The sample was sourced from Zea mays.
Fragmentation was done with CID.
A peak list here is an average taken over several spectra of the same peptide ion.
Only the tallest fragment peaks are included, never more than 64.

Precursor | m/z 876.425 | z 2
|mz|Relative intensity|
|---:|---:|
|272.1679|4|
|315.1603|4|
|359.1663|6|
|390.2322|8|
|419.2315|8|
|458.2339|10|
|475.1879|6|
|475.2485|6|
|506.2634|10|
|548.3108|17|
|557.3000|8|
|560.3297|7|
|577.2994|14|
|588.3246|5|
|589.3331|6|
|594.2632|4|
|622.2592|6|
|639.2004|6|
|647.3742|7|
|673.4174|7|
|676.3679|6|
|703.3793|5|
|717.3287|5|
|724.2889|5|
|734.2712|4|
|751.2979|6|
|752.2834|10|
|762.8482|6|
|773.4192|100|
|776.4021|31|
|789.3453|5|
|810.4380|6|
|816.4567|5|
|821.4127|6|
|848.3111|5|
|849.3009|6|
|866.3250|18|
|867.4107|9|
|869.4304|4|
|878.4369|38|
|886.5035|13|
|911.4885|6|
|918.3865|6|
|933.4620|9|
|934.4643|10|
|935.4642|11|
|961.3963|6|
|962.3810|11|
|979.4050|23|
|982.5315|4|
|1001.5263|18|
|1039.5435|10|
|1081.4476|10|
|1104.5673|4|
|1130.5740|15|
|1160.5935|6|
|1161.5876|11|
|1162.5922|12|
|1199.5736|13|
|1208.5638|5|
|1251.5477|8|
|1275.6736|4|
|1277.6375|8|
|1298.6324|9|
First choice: LNSC(+57.02)FEDIPVASFPR
Confidence: high, 99%
Other candidates: -
Modifications: carbamidomethylation on C4 | Monoisotopic mass: 1750.8349 Da | Bond coverage: 12 of 14 | Order not fixed by the main ion series: L1-N2, P14-R15
Peaks accounted for: 272.1679 y2; 315.1603 b3; 419.2315 y3; 475.1879 b4; 506.2634 y4; 577.2994 y5; 594.2632 a5; 622.2592 b5; 676.3679 y6; 734.2712 b6-NH3; 751.2979 b6; 762.8482 y13^2+; 773.4192 y7; 848.3111 b7-H2O; 849.3009 b7-NH3; 866.3250 b7; 867.4107 p-H2O^2+; 886.5035 y8; 961.3963 b8-H2O; 962.3810 b8-NH3; 979.4050 b8; 1001.5263 y9; 1130.5740 y10; 1277.6375 y11